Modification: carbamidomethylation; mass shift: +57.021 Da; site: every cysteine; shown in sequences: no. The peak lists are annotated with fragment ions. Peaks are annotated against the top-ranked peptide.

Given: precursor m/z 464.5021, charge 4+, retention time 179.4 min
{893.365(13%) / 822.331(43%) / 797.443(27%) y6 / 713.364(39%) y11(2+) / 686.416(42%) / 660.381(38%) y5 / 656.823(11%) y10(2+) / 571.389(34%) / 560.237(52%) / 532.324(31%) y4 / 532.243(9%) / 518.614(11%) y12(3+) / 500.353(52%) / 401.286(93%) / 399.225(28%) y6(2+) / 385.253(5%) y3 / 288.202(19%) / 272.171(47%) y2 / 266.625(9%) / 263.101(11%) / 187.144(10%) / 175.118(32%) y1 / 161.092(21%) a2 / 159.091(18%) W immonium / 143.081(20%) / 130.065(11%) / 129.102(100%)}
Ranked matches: {"STLKLEEAWHQFIPR": "very strong, 99%"}
Calculated monoisotopic mass: 1853.9788 Da; Precursor mass error: +0.3 ppm; Explained intensity: 37%; Cleavages seen: 9 of 14; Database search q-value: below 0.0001; Protein: Ribosomal RNA large subunit methyltransferase M (rlmM, Q88L23); Position in protein: 183-197; Taxon: Pseudomonas putida; Observed mass: 1853.979 Da
Apparently also in the isolation window: RCGWFDAVILR [z=3] - 288.202 [y2]; 401.286 [y3]; 500.353 [y4]; 560.237 [b4]; 571.389 [y5]; 686.416 [y6]; 822.331 [b6]; 893.365 [b7]

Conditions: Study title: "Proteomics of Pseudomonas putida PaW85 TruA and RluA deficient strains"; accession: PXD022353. Material from Pseudomonas putida KT2440 was analysed. Sample conditions: strain: PaW85 (KT2440 isogenic); material: whole cells; genotype: truA deletion; medium: M9 glucose + casamino acids; time: mid-log phase. Proteolytic enzyme: trypsin. Which instrument? LTQ Orbitrap XL.